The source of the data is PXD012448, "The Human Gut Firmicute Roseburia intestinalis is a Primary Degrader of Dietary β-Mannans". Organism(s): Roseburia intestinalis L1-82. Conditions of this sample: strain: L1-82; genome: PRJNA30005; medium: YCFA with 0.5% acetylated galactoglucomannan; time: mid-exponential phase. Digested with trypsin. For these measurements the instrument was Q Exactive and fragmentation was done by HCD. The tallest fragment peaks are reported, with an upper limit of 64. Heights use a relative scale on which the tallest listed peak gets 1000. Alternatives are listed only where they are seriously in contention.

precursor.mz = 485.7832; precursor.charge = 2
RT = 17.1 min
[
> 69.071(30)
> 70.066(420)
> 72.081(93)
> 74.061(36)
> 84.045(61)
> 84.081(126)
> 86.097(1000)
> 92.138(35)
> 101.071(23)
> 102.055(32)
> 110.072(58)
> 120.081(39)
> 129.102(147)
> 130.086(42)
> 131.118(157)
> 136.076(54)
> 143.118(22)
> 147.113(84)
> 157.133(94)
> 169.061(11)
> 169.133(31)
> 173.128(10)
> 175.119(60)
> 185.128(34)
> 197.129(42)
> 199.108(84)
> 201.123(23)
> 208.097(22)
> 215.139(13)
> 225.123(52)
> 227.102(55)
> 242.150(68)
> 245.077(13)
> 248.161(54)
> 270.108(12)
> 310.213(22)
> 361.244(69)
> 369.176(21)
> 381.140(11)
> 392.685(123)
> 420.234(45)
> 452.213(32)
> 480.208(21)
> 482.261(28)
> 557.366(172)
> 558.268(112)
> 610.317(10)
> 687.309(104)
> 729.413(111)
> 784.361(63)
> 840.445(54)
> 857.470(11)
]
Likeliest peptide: IQGDPVLTK
Reliability: 99%
Modified residues: none; Precursor error: +2.4 ppm; Matched intensity: 68%; Bonds covered: 6 of 8; Observed mass: 969.552 Da; Residues whose order the peaks leave open: G3-D4, P5-V6
What each peak is: y1 at 147.113, y2 at 248.161, y3 at 361.244, y5 at 557.366, y7 at 729.413, y8 at 857.470, b2 at 242.150, b6 at 610.317, y1-H2O at 129.102, y1-NH3 at 130.086, y8-NH3 at 840.445, y8-H2O^2 at 420.234, b2-NH3 at 225.123, internal-PV-CO at 169.133, internal-PV at 197.129, internal-LT at 215.139, internal-GDP at 270.108, internal-PVL at 310.213, internal-GDPV at 369.176, imm(P) at 70.066, imm(V) at 72.081, imm(T) at 74.061, imm(Q-NH3) at 84.045, imm(K-NH3) at 84.081, imm(L/I) at 86.097, imm(Q) at 101.071